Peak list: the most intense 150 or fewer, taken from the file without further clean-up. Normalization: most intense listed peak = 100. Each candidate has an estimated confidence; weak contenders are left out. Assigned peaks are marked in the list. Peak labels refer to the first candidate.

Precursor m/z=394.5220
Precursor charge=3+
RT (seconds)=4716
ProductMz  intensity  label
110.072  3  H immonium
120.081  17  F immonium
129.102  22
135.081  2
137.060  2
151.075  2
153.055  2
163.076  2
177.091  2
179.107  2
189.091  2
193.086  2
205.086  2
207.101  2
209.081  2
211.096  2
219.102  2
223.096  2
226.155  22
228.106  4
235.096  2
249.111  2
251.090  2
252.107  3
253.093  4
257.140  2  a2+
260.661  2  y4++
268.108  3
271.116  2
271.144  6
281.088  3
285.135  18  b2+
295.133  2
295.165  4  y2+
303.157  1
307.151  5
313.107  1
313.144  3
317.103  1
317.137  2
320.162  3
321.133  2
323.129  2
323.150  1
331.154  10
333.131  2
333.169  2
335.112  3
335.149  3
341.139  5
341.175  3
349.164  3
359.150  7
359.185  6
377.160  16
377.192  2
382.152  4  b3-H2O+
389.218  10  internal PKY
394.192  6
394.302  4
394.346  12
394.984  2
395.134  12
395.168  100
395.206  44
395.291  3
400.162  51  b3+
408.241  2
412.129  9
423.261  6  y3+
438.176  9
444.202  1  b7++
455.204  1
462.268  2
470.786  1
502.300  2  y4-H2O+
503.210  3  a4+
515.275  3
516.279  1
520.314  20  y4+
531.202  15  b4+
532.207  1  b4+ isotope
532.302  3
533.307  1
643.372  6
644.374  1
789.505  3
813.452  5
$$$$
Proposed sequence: FHDMMPKYL
Estimated confidence: 0.99
Elemental formula: C55H80N12O13S2
Calculated monoisotopic mass: 1180.5409 Da
Intensity explained: 28%
Backbone bonds with an ion: 6 of 8
Taxon: Homo sapiens
Order not shown by the fragments: F1-H2, Y8-L9

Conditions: The specimen is from Homo sapiens. Sample details: material: primary tumor tissue (colon); clinical group: colorectal adenocarcinoma; extract: HLA class I peptides (W6/32 immunoprecipitation). Protease treatment was omitted before the peptides were measured. MS used: Orbitrap Ascend.